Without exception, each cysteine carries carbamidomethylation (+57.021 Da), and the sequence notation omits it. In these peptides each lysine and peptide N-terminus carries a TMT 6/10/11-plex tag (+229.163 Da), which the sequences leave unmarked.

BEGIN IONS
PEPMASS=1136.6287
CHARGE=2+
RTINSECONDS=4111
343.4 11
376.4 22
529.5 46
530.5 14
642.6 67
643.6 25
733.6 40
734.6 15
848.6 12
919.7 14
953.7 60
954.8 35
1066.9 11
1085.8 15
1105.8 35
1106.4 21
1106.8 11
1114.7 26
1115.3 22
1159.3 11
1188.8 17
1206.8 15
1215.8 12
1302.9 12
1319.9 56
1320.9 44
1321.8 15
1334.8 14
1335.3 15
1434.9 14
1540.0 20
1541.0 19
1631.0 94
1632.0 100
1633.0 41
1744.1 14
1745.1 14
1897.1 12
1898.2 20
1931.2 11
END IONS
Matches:
* LWLPVN(+0.98)LTWADLEDK | confident, 99%
Modifications: deamidation on N6 | Chemical formula: C102[13C]8H168N20[15N]2O29 | Monoisotopic mass: 2271.2557 Da | Precursor mass error: -5.6 ppm | Bond coverage: 11 of 14 | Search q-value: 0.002 | Taxon: Mus musculus | Precursor neutral mass: 2271.243 Da | Order not fixed by the main ion series: P4-V5, L12-D14
Annotation: 343.4 [b1], 376.4 [y1], 529.5 [b2], 530.5 [b2+i], 642.6 [b3], 643.6 [b3+i], 733.6 [y4], 734.6 [y4+i], 848.6 [y5], 919.7 [y6], 953.7 [b6], 954.8 [b6+i], 1066.9 [b7], 1105.8 [y7], 1188.8 [y8-H2O], 1206.8 [y8], 1302.9 [y9-NH3], 1319.9 [y9], 1320.9 [y9+i], 1434.9 [y10], 1540.0 [b11], 1541.0 [b11+i], 1631.0 [y12], 1632.0 [y12+i], 1744.1 [y13], 1745.1 [y13+i], 1897.1 [b14]

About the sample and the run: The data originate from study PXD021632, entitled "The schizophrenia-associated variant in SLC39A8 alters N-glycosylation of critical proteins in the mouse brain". Organism: Mus musculus. Proteolysis: trypsin. The instrument in this experiment was Orbitrap Fusion Lumos; ions were fragmented by CID. MS2 resolution: low (0.5 m/z tolerance).